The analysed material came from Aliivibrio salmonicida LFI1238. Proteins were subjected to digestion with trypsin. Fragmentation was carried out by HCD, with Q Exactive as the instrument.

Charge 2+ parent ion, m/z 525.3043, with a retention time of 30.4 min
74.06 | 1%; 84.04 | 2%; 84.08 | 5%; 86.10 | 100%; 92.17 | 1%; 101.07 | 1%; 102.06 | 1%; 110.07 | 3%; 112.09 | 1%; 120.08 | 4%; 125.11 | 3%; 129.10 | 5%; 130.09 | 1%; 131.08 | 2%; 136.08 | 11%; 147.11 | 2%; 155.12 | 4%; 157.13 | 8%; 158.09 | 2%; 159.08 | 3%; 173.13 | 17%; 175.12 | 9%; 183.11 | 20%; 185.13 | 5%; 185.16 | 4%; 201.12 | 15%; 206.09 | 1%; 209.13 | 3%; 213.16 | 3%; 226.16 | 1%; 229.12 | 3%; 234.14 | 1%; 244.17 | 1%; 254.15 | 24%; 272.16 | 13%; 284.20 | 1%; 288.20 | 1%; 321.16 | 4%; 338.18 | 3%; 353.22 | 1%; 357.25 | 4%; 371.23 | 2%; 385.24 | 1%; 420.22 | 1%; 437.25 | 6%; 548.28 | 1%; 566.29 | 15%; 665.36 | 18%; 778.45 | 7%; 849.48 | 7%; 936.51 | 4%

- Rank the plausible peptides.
  LSALVEVYR (confidence 99%)

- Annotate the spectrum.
  m/z 86.10: imm L/I
m/z 254.15: b3-H2O
m/z 183.11: b2-H2O
m/z 665.36: y5
m/z 173.13: a2
m/z 201.12: b2
m/z 566.29: y4
m/z 272.16: b3
m/z 136.08: imm Y
m/z 175.12: y1
m/z 157.13: int. AL-CO
m/z 778.45: y6
m/z 849.48: y7
m/z 437.25: y3
m/z 185.13: int. AL
m/z 936.51: y8
m/z 185.16: int. LV-CO
m/z 357.25: a4
m/z 321.16: y2-NH3
m/z 229.12: int. VE
m/z 338.18: y2
m/z 213.16: int. LV
m/z 159.08: int. SA
m/z 84.04: imm E-H2O
m/z 158.09: y1-NH3
m/z 131.08: int. SA-CO
m/z 371.23: int. SALV
m/z 112.09: imm R-NH3
m/z 244.17: a3
m/z 102.06: imm E
m/z 385.24: b4
m/z 284.20: int. ALV
m/z 420.22: y3-NH3
m/z 548.28: y4-H2O

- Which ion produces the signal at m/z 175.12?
  The ion observed at m/z 175.12 is y1. It represents the last residue (R), charge 1+.